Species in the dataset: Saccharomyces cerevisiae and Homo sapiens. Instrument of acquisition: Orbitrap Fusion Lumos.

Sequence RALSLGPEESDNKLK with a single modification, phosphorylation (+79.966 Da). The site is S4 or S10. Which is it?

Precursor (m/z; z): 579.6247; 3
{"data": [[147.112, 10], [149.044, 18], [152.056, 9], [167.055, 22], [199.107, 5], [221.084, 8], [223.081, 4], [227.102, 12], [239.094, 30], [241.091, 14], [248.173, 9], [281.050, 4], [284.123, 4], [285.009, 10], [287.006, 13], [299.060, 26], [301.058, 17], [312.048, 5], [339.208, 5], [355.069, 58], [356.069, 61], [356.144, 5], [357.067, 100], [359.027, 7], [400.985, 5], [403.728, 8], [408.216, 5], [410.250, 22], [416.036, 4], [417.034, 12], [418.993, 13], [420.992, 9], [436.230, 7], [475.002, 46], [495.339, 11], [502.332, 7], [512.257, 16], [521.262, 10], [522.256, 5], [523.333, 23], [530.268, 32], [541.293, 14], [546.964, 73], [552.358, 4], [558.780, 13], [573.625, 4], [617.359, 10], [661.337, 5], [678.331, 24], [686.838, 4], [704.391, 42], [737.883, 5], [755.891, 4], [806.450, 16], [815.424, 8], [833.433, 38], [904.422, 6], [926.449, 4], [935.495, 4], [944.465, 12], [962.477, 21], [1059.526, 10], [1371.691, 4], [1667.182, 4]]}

Fits S4, not S10: y9++ at 530.268, y6 at 704.391 and y7 at 833.433. S4 carries the modification: RALS[Phospho]LGPEESDNKLK.

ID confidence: 99%
Peak identities: 546.964 [precursor-H3PO4+++], 704.391 [y6], 833.433 [y7], 530.268 [y9++], 678.331 [b6], 523.333 [b5-H3PO4], 410.250 [b4-H3PO4], 962.477 [y8], 806.450 [b8-H3PO4], 558.780 [y10++], 944.465 [y8-H2O], 521.262 [y9-H2O++], 147.112 [y1], 1059.526 [y9], 617.359 [y5], 815.424 [y7-H2O], 403.728 [b8-H3PO4++], 502.332 [y4], 904.422 [b8], 356.144 [internal PEE], 339.208 [b7-H3PO4++], 408.216 [y7-H2O++], 935.495 [b9-H3PO4], 284.123 [internal GPE]